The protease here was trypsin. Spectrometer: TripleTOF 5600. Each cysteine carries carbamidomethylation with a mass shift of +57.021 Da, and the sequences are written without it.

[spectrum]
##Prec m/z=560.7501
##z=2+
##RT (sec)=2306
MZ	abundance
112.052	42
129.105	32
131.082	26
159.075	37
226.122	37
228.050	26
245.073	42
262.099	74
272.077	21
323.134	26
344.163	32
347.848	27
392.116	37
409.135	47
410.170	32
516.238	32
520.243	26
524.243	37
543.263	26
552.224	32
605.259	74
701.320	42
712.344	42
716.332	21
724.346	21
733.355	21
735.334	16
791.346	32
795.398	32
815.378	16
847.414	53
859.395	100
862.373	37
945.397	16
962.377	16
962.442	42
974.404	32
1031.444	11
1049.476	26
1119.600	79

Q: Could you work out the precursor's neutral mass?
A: M = (m/z − 1.00728) × 2 = 1119.486 Da.

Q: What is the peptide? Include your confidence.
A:
1. ASDNKPVM[Oxidation]NE: 99%

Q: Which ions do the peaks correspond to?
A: b8 at 859.395, y2 at 262.099, y5 at 605.259, y7 at 847.414, y3 at 409.135, y8 at 962.442, y2-NH3 at 245.073, b2 at 159.075, y3-NH3 at 392.116, internal PVM[Oxidation] at 344.163, b5 at 516.238, b8-CH4SO at 795.398, a2 at 131.082, y9 at 1049.476, y6-NH3 at 716.332, y6 at 733.355, y8-NH3 at 945.397, y9-H2O at 1031.444

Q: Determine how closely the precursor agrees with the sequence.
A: Calculated m/z 560.7506 implies an error of -0.9 ppm.

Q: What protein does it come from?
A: Wound-induced basic protein (At3g07230, A0A654F4Y0), residues 37 to 46.

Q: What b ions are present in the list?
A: b2, b5 and b8.

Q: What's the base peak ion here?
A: m/z 859.395 is assigned as b8, that is, the first 8 residues (ASDNKPVM), charge 1+.